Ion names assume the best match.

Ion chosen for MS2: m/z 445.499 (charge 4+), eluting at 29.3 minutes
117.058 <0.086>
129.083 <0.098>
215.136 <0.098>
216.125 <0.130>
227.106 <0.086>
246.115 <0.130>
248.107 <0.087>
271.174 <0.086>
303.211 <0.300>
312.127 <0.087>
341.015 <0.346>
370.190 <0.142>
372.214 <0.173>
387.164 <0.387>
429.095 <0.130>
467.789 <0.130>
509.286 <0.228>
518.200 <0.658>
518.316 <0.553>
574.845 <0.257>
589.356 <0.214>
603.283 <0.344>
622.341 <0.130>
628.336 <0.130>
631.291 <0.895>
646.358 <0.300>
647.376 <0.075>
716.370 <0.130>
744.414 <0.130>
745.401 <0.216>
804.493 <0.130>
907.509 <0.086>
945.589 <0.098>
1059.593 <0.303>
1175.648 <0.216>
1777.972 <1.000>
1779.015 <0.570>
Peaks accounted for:
ion	m/z
y(9)²⁺	467.79
y(10)²⁺ +T	518.32
y(11)²⁺ +I	574.85
b(3) +RDD	387.16
b(4) +M	518.20
b(5) +L	631.29
y(6)-NH3	647.38
Ranked matches:
1. RDDMLITGGRHPLLGK: strong
Elemental formula: C76H131N25O22S
Explained intensity: 32%
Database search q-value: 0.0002
Species: Mus musculus
Order not fixed by the main ion series: R1-D3, G8-K16

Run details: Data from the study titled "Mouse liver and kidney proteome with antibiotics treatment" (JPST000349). Organism: Mus musculus. Protease: trypsin. Data acquired on TripleTOF 5600.